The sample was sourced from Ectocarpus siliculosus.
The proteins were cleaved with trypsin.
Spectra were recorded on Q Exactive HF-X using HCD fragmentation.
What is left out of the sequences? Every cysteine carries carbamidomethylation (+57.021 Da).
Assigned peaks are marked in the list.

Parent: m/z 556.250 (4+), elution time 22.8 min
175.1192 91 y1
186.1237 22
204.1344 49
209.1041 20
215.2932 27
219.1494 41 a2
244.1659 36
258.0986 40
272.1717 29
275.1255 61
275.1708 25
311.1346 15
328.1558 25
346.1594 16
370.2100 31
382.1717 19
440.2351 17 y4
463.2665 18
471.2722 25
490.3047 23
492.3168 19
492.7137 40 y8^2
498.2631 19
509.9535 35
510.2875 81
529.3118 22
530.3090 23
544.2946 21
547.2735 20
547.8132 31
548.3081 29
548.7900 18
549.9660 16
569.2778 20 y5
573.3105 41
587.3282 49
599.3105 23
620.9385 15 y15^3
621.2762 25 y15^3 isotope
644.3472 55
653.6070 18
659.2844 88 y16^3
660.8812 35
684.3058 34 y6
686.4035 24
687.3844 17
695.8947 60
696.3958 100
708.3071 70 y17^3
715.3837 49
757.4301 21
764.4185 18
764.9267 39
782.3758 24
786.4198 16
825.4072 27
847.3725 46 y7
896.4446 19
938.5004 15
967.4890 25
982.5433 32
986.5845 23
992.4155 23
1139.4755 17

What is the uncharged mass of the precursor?
Taking the proton mass 1.00728 off the m/z and then multiplying by 4 gives 2220.971 Da.

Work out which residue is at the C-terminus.
Residue: arginine (R).

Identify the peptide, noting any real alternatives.
VFDENDRPQHHYDEHGAR 0.99

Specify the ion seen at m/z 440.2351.
Ion: y4. m/z: 440.2351. Corresponds to the last 4 residues (HGAR), charge 1+.

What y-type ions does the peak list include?
y1, y4, y5, y6, y7, y8, y15, y16 and y17.

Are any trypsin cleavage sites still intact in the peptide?
Count: 0.

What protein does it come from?
Smr domain-containing protein (Esi_0059_0013, D8LQ36), residues 113 to 130.